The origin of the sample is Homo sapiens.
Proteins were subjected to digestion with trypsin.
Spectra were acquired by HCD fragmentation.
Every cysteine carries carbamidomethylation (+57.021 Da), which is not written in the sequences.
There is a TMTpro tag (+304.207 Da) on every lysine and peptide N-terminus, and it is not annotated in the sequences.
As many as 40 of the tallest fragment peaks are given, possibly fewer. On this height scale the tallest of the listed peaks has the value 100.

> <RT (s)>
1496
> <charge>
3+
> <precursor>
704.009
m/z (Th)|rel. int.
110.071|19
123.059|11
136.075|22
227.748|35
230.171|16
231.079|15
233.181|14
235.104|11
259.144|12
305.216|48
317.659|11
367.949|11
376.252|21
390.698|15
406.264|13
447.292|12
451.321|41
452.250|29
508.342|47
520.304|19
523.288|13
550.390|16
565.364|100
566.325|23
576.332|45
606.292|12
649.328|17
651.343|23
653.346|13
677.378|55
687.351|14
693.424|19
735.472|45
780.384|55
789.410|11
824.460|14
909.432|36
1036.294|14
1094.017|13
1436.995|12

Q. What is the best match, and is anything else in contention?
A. TNMEEM(+15.99)TEMQGGK, good

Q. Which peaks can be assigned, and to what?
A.
| m/z | ion |
|---|---|
| 305.216 | cleaved tag |
| 406.264 | b1 |
| 451.321 | y1 |
| 508.342 | y2 |
| 520.304 | b2 |
| 565.364 | y3 |
| 651.343 | b3 |
| 693.424 | y4 |
| 780.384 | b4 |
| 824.460 | y5 |
| 909.432 | b5 |

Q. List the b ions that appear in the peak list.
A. b1, b2, b3, b4 and b5.

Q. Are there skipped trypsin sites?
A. No missed sites.

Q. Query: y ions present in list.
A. y1, y2, y3, y4 and y5.

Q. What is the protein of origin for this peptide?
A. Protein ECT2 (ECT2, Q9H8V3), residues 287 to 299.